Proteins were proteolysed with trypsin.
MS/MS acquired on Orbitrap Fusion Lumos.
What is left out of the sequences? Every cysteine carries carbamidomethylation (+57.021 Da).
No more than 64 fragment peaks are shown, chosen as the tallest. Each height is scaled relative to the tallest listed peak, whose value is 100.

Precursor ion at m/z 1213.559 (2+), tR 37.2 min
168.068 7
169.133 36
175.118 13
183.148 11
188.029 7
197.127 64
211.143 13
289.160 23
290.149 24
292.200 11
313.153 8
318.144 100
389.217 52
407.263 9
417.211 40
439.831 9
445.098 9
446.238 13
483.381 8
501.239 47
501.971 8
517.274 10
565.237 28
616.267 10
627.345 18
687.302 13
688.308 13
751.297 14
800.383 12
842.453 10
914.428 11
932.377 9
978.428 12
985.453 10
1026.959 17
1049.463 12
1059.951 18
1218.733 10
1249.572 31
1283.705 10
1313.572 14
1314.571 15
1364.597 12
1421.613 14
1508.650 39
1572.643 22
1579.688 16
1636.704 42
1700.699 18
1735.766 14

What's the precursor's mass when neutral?
A neutral mass of 2425.103 Da follows from (m/z − 1.00728) × 2.

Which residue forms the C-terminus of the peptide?
That is arginine (R).

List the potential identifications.
VPIPGYVGASGDTYANLADM[+15.9949]ENR
Est. probability: 99%

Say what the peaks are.
169.133 a2; 175.118 y1; 197.127 b2; 289.160 y2; 292.200 b3-H2O; 318.144 int PGY; 407.263 b4; 417.211 int PGYV; 501.239 y4-CH4SO; 565.237 y4; 616.267 y5-CH4SO; 627.345 b6; 687.302 y6-CH4SO; 751.297 y6; 800.383 y7-CH4SO; 914.428 y8-CH4SO; 978.428 y8; 1049.463 y9; 1249.572 y11-CH4SO; 1313.572 y11; 1314.571 y11 isotope; 1364.597 y12-CH4SO; 1421.613 y13-CH4SO; 1508.650 y14-CH4SO; 1572.643 y14; 1579.688 y15-CH4SO; 1636.704 y16-CH4SO; 1700.699 y16

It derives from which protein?
SusC-like TonB-dependent receptor (Fjoh_1560, A5FJN2), residues 738 to 760.

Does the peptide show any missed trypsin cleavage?
None.

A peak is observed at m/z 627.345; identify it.
m/z 627.345 = b6; the first 6 residues (VPIPGY), charge 1+.